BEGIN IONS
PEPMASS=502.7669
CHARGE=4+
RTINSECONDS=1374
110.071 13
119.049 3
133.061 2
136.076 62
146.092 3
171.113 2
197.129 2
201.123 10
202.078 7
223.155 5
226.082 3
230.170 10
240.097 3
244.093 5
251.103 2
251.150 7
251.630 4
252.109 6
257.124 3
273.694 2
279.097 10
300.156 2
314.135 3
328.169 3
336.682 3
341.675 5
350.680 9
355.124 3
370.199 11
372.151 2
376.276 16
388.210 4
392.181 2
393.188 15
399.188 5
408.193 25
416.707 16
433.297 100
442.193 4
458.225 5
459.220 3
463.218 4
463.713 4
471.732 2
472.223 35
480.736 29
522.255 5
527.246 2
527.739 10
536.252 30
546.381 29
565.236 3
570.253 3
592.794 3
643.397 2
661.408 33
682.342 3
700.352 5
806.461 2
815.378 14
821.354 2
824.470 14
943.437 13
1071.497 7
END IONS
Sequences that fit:
#1 HIHNPTDQQIYDLGK(+229.16) (prob. 50%)
#2 HLHNPTDQQIYDLGK(+229.16) (prob. 50%)
I/L variants: identical fragment masses.
Measured neutral mass: 2007.038 Da
Peaks accounted for under the best match:
| m/z | ion |
|---|---|
| 110.071 | immonium H |
| 136.076 | immonium Y |
| 171.113 | internal LG |
| 223.155 | a2 |
| 230.170 | tag ion |
| 244.093 | internal DQ |
| 251.103 | internal YD-CO |
| 251.150 | b2 |
| 251.630 | b4++ |
| 252.109 | internal HN |
| 257.124 | internal QQ |
| 273.694 | y3++ |
| 279.097 | internal YD |
| 300.156 | b5++ |
| 314.135 | internal PTD |
| 341.675 | b6-H2O++ |
| 350.680 | b6++ |
| 370.199 | b3-H2O |
| 372.151 | internal DQQ |
| 376.276 | y1 |
| 388.210 | b3 |
| 392.181 | internal IYD |
| 399.188 | b7-H2O++ |
| 408.193 | b7++ |
| 433.297 | y2 |
| 442.193 | internal PTDQ |
| 463.218 | b8-H2O++ |
| 463.713 | b8-NH3++ |
| 472.223 | b8++ |
| 527.246 | b9-H2O++ |
| 527.739 | b9-NH3++ |
| 536.252 | b9++ |
| 546.381 | y3 |
| 570.253 | internal PTDQQ |
| 592.794 | b10++ |
| 643.397 | y4-H2O |
| 661.408 | y4 |
| 682.342 | b6-H2O |
| 700.352 | b6 |
| 806.461 | y5-H2O |
| 815.378 | b7 |
| 824.470 | y5 |
| 943.437 | b8 |
| 1071.497 | b9 |

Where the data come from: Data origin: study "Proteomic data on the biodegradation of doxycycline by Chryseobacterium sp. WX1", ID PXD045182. The sample was taken from Chryseobacterium sp. P567. Experimental condition: strain: WX1; material: cells; time: 24 h; medium: doxycycline degradation medium. The peptides come from proteins digested with trypsin. Setup: Orbitrap Exploris 480, HCD.